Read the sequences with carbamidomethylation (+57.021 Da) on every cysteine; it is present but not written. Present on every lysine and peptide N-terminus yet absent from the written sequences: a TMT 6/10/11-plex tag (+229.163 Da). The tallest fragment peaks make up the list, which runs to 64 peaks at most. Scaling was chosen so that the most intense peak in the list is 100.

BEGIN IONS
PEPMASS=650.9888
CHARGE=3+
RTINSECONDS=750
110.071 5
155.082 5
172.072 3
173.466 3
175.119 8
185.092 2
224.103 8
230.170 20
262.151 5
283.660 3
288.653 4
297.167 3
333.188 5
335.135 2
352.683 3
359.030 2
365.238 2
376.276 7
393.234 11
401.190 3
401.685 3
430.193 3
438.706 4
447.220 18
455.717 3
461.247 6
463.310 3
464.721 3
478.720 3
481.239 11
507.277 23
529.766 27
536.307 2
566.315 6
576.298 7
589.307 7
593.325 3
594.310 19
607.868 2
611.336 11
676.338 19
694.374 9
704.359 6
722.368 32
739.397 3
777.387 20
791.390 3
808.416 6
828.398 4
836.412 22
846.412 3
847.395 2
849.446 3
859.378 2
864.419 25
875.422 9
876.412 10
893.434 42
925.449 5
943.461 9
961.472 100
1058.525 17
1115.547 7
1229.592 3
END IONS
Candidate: YNSQNGPPSTSQQASR (confidence 0.99)
Molecular formula: C77[13C]4H128N25[15N]O30; Theoretical neutral mass: 1949.9394 Da; Error: +2.6 ppm; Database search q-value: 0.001; Observed mass: 1949.945 Da; Stretches of unproven order: none
Ion assignments: y1 at 175.119; y2 at 262.151; y3 at 333.188; y4 at 461.247; y5 at 589.307; y6 at 676.338; y7 at 777.387; y8 at 864.419; y9 at 961.472; y9^2 at 481.239; y10 at 1058.525; y10^2 at 529.766; y11 at 1115.547; y12 at 1229.592; b1 at 393.234; b2 at 507.277; b3 at 594.310; b4 at 722.368; b5 at 836.412; b6 at 893.434; y8-18 at 846.412; y8-17 at 847.395; y9-18 at 943.461; b3-18 at 576.298; b4-18 at 704.359; b6-18 at 875.422; b6-17 at 876.412; a1 at 365.238; a3 at 566.315; a4 at 694.374; a5 at 808.416; int. GP at 155.082; int. NG at 172.072; int. PS at 185.092; tag ion at 230.170

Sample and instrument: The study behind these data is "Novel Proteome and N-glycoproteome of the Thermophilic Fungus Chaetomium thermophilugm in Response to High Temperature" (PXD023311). Sampled organism(s): Thermochaetoides thermophila. Sample conditions: strain: CGMCC 3.17990; material: mycelium; medium: CCM medium; time: 3 days growth; temperature: 30, 50 and 55 °C mixed in one TMT set; fraction: 4. The protein sample was treated with trypsin for digestion. Fragment spectra were generated by HCD and measured on Q Exactive Plus.